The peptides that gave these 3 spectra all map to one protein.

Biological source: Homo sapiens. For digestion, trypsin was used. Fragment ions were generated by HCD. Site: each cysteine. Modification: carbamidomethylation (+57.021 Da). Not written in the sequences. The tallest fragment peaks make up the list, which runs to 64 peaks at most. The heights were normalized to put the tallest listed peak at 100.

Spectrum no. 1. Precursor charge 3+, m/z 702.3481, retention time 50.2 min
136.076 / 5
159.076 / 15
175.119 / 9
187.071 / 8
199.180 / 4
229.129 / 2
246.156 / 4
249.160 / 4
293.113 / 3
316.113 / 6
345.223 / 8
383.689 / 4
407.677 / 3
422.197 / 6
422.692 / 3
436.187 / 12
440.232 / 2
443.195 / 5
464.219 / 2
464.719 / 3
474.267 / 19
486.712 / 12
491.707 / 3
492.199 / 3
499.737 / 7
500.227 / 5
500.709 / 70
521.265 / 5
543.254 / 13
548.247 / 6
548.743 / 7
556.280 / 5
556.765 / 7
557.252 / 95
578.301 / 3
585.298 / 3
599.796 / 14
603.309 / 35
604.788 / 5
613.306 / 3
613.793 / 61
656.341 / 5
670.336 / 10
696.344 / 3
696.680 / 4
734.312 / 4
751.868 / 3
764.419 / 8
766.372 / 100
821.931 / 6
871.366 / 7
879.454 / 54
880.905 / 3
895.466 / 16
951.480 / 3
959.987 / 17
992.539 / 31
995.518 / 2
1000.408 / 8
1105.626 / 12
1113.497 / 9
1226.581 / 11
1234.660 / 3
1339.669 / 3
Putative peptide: N(deam)AEFDRHELLIYEEVAR, probability 99%
Ion assignments: 766.372 y6 | 557.252 b9++ | 500.709 b8++ | 613.793 b10++ | 879.454 y7 | 603.309 y5 | 992.539 y8 | 474.267 y4 | 959.987 y15++ | 895.466 y14++ | 159.076 a2 | 436.187 b7++ | 1105.626 y9 | 1226.581 b10 | 670.336 b11++ | 1113.497 b9 | 175.119 y1 | 187.071 b2 | 1000.408 b8 | 764.419 y12++ | 345.223 y3 | 871.366 b7 | 548.743 b9-NH3++ | 821.931 y13++ | 548.247 b9-H2O++ | 316.113 b3 | 604.788 b10-H2O++ | 136.076 immonium Y | 696.680 parent-H2O+++ isotope | 383.689 y6++ | 734.312 b6 | 246.156 y2 | 585.298 y5-H2O | 293.113 internal-YE | 492.199 b8-NH3++ | 951.480 y15-NH3++ | 880.905 b14++ | 1339.669 b11 | 1234.660 y10 | 491.707 b8-H2O++ | 751.868 b12++ | 696.344 parent-H2O+++ | 440.232 y7++ | 229.129 y2-NH3

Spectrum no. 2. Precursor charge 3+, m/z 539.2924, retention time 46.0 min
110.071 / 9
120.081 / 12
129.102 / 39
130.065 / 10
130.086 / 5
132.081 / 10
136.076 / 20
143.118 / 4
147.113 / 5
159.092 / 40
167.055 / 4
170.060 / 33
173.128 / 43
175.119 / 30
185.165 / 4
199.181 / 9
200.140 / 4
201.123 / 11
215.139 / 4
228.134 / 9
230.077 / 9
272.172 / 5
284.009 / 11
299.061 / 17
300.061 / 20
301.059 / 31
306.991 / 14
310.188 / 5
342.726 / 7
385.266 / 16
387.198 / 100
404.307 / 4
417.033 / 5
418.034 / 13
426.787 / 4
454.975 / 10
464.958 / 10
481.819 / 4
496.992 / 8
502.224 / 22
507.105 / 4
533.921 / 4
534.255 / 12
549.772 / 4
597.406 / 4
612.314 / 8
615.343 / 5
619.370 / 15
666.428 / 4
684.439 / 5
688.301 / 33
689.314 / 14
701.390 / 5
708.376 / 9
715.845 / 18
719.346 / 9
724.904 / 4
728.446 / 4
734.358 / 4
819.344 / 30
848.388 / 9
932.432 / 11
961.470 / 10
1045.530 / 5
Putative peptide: SLKNKLIMWDPDR, probability 99%
Ion assignments: 387.198 y3 | 173.128 a2 | 159.092 immonium W | 688.301 y5 | 819.344 y6 | 175.119 y1 | 502.224 y4 | 201.123 b2 | 932.432 y7 | 708.376 y11++ | 342.726 b6++ | 684.439 b6 | 615.343 b10++ | 666.428 b6-H2O

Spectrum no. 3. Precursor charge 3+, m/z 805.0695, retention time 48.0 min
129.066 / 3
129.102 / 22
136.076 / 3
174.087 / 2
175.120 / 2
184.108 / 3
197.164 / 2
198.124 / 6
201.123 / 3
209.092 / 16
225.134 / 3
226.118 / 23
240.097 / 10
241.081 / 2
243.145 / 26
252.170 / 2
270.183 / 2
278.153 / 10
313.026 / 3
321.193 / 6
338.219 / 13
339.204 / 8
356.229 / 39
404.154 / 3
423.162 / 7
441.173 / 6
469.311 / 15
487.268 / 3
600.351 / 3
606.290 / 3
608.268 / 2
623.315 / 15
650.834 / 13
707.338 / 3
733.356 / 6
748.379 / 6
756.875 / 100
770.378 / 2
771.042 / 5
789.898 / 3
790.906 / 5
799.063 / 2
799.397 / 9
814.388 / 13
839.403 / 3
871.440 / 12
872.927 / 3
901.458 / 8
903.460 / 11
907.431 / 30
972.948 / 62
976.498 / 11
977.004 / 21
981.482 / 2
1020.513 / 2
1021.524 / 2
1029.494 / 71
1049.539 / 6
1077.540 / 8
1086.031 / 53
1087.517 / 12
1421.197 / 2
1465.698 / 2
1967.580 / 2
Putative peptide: NKLIMWDPDRYGTTVPYTSR, probability 99%
Ion assignments: 756.875 y13++ | 1029.494 y17++ | 972.948 y16++ | 1086.031 y18++ | 356.229 b3 | 907.431 y15++ | 243.145 b2 | 226.118 b2-NH3 | 623.315 y5 | 469.311 b4 | 650.834 y11++ | 338.219 b3-H2O | 814.388 y14++ | 799.397 parent-NH3+++ | 901.458 b7 | 339.204 b3-NH3 | 600.351 b5 | 201.123 internal-TV | 225.134 b2-H2O | 606.290 y5-NH3 | 136.076 immonium Y | 799.063 parent-H2O+++ | 175.120 y1

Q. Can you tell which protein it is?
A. MAGUK p55 subfamily member 2 (MPP2, Q14168).

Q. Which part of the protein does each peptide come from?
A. NAEFDRHELLIYEEVAR (352-368), SLKNKLIMWDPDR (389-401), NKLIMWDPDRYGTTVPYTSR (392-411).

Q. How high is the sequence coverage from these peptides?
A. 40 of 576 residues, which is 7%.